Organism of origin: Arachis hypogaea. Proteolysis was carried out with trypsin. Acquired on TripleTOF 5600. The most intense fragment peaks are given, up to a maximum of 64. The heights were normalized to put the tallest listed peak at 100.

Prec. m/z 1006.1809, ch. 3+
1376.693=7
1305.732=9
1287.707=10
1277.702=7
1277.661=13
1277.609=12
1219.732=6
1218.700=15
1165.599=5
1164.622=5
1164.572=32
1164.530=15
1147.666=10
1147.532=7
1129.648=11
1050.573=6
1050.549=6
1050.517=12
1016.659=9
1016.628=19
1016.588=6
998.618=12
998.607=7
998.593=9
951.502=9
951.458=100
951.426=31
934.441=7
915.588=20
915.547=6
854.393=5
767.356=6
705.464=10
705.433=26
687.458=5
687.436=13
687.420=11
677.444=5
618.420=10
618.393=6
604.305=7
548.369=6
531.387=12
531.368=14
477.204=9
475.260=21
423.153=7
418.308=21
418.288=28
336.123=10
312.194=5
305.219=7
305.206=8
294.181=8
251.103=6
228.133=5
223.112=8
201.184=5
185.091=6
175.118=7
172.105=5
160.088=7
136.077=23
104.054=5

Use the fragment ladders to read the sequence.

Neutral mass 3015.521 Da (precursor m/z 1006.1809, 3+).

Reading from the C-terminal end, the y series starts at water plus a proton (19.018):
y1 175.118: +156.100 = R
y 475.260: +300.142 = a gap that fits H + Y, or N + W (order open)
y 604.305: +129.045 = E
y 767.356: +163.051 = Y
y 854.393: +87.037 = S
y 951.458: +97.065 = P
y 1050.517: +99.059 = V
y 1164.572: +114.055 = N
y 1277.661: +113.089 = L/I
Last y -> MH+ (whole peptide): 1738.87 = an unread stretch

b series, N-terminal residue first, counted from a proton (1.007):
b1 418.288: +417.281 = L/I with the terminal +304.21
b2 531.387: +113.099 = L/I
b3 618.420: +87.033 = S
b4 705.433: +87.013 = S
b6 915.588: +210.155 = a gap that fits L/I + P (order open)
b7 1016.628: +101.040 = T
b8 1147.666: +131.038 = M
b9 1218.700: +71.034 = A
b10 1305.732: +87.032 = S

Across the two ladders, b 1305.732 to the complement of y 1277.661: 434.14 = an unread stretch

Sequence with mass gaps: [iTRAQ8plex]-LLSS<gap 210.155>TMAS<gap 434.14>LNVPSYE<gap 300.142>R. L is written for L/I.

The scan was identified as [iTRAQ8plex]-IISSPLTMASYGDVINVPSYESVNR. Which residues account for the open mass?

PL weighs 210.137, for the gap of 210.155.
YGDV weighs 434.180, for the gap of 434.14.
SVN weighs 300.143, for the gap of 300.142.
Whole peptide: calculated 3015.553 Da, measured 3015.521.

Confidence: 99%
Ion assignments: M immonium (104.05) | Y immonium (136.08) | y1 (175.12) | int(SP) (185.09) | int(IN) (228.13) | int(SY) (251.10) | int(PLT-H2O) (294.18) | tag ion (305.21) | int(PLT) (312.19) | int(YGD) (336.12) | b1 (418.29) | int(SYGD) (423.15) | y4 (475.26) | b2 (531.39) | y5 (604.31) | b3 (618.42) | a4 (677.44) | b4-H2O (687.44) | b4 (705.43) | y6 (767.36) | y7 (854.39) | b6 (915.59) | y8-NH3 (934.44) | y8 (951.46) | b7-H2O (998.62) | b7 (1016.63) | y9 (1050.52) | b8-H2O (1129.65) | y10-NH3 (1147.53) | b8 (1147.67) | y10 (1164.57) | b9 (1218.70) | y11 (1277.66) | b10-H2O (1287.71) | b10 (1305.73) | y12 (1376.69)